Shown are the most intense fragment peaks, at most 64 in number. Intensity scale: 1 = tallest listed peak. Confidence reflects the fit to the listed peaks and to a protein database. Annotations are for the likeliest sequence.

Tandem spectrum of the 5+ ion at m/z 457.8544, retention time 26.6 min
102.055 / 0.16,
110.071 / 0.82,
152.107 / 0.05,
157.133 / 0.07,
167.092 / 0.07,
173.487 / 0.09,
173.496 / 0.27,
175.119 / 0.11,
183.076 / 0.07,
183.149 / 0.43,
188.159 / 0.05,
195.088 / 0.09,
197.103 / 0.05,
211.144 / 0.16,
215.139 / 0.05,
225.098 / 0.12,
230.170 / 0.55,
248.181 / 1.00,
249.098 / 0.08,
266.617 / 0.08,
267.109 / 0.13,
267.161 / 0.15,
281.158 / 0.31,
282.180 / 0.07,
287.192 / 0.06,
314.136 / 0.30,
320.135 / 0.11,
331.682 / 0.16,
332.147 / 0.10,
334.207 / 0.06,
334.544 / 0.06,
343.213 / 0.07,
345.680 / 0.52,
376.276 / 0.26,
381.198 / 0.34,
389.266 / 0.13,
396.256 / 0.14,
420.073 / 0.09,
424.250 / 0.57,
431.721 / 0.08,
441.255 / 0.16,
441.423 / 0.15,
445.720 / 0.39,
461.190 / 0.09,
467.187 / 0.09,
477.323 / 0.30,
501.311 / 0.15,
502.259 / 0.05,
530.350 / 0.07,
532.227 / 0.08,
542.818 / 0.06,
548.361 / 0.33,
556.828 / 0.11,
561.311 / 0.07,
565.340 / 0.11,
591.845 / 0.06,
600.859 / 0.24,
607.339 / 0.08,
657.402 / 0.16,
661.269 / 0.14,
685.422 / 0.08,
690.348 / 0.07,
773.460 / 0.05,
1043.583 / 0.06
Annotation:
m/z 102.055: imm(E)
m/z 110.071: imm(H)
m/z 183.149: int(PL-CO)
m/z 197.103: int(SH-CO)
m/z 211.144: int(PL)
m/z 215.139: int(LT)
m/z 225.098: int(SH)
m/z 230.170: tag ion
m/z 249.098: int(HE-H2O)
m/z 267.109: int(HE)
m/z 281.158: b_3(2+)
m/z 282.180: int(PLA)
m/z 287.192: b_1
m/z 334.207: y_4-H2O(2+)
m/z 343.213: y_4(2+)
m/z 345.680: b_4(2+)
m/z 376.276: y_1
m/z 381.198: b_5(2+)
m/z 396.256: a_2
m/z 424.250: b_2
m/z 445.720: b_6(2+)
m/z 467.187: int(HEAE)
m/z 477.323: y_2
m/z 502.259: b_7(2+)
m/z 530.350: y_3-H2O
m/z 542.818: y_8(2+)
m/z 548.361: y_3
m/z 561.311: b_3
m/z 685.422: y_4
m/z 690.348: b_4
Possible identities: {"[TMT6plex]-GHHEAELTPLAQSHATK[TMT6plex]": "99%"}
Elemental formula: C94[13C]8H163N27[15N]2O30
Monoisotopic mass: 2284.2330 Da
Share of listed intensity explained: 58%
Cleavages seen: 12 of 16
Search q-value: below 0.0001
Neutral mass: 2284.236 Da
Stretches of unproven order: T8-P9, L10-S13

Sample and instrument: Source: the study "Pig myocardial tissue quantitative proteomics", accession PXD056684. The material is from Sus scrofa domesticus. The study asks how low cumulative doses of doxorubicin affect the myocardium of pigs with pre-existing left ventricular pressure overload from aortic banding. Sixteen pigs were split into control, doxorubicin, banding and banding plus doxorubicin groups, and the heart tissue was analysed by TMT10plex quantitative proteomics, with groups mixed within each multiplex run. Conditions of this sample: strain: Large White; material: myocardial tissue. Proteolysis: trypsin. MS instrument: Orbitrap Fusion | fragmentation: HCD.